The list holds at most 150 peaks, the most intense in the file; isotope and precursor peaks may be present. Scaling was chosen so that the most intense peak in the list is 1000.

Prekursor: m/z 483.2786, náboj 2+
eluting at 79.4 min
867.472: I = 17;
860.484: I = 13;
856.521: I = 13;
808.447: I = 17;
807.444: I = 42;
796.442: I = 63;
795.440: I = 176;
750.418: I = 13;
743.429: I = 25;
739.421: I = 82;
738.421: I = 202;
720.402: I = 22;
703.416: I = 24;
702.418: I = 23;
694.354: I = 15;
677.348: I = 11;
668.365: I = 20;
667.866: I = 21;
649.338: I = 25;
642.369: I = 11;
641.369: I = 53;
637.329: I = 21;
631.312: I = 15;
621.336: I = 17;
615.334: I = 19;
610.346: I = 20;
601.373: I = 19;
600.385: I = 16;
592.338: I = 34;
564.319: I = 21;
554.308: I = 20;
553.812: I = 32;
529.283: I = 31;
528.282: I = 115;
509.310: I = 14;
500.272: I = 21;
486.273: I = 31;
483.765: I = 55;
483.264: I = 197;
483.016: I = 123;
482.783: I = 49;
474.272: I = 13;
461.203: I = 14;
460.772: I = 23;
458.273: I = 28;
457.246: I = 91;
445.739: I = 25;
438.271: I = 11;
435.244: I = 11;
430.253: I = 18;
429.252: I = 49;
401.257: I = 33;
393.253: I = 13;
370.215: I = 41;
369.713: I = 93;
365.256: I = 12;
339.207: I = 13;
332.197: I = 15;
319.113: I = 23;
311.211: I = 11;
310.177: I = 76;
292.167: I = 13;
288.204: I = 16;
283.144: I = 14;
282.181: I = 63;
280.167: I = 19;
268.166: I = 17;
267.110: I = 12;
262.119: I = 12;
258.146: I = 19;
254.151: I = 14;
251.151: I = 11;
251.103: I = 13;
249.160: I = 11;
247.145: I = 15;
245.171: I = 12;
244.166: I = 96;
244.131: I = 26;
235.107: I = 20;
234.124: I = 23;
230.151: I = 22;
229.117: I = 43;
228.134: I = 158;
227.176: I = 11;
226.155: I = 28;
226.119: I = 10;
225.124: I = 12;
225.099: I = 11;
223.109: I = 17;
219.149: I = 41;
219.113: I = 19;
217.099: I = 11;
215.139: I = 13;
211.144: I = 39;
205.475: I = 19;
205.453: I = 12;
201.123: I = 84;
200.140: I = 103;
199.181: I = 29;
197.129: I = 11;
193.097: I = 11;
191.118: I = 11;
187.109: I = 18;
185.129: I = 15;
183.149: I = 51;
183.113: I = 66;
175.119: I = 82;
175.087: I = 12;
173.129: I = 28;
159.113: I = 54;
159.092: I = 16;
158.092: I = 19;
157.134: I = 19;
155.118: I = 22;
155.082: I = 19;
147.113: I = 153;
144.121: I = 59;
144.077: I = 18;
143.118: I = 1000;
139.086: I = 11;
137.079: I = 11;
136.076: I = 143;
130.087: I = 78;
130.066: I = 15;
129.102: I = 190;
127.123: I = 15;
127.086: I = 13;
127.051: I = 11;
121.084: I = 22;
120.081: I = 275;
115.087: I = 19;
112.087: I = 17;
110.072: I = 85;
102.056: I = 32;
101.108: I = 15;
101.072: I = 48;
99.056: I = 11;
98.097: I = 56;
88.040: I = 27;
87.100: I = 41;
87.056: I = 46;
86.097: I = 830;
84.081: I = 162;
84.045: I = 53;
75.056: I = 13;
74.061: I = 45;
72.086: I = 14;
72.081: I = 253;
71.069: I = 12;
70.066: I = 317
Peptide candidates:
  (+57.02)-LGPLAFYK | 0.85
Mods: carbamidomethylation on the N-terminus; Chemical formula: C48H72N10O11; Calculated mass: 964.5382 Da; Error: +4.6 ppm; Explained intensity: 62%; Bond coverage: 7 of 7; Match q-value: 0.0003; Protein match: Mitochondrial dicarboxylate carrier (SLC25A10, Q9UBX3); Protein positions: 247-254; Organism: Homo sapiens; Residues whose order the peaks leave open: none
Marked peaks: 70.066 (immonium P); 71.069 (immonium P isotope); 84.081 (immonium K-NH3); 86.097 (immonium L/I); 87.100 (immonium L/I isotope); 101.108 (immonium K); 120.081 (immonium F); 121.084 (immonium F isotope); 127.086 (internal GP-CO); 129.102 (y1-H2O); 130.087 (y1-NH3); 136.076 (immonium Y); 137.079 (immonium Y isotope); 143.118 (a1); 144.121 (a1 isotope); 147.113 (y1); 155.082 (internal GP); 157.134 (internal LA-CO); 183.149 (internal PL-CO); 185.129 (internal LA); 191.118 (internal AF-CO); 200.140 (a2); 211.144 (internal PL); 219.113 (internal AF); 228.134 (b2); 268.166 (internal GPL); 282.181 (internal PLA); 292.167 (y2-H2O); 310.177 (y2); 332.197 (internal LAF); 369.713 (y6 2+); 370.215 (y6 2+ isotope); 429.252 (internal PLAF); 430.253 (internal PLAF isotope); 438.271 (b4); 457.246 (y3); 474.272 (p-H2O 2+); 509.310 (b5); 528.282 (y4); 529.283 (y4 isotope); 641.369 (y5); 642.369 (y5 isotope); 738.421 (y6); 739.421 (y6 isotope); 795.440 (y7); 796.442 (y7 isotope)

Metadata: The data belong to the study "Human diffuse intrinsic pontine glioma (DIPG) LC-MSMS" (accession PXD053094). Origin (species): Homo sapiens. Experimental condition: material: anti-Flag immunoprecipitate from whole-cell lysate; extract: Flag affinity pull-down, SDS-PAGE gel bands. The proteins were cleaved with trypsin. Instrument: Q Exactive HF; fragmentation: HCD.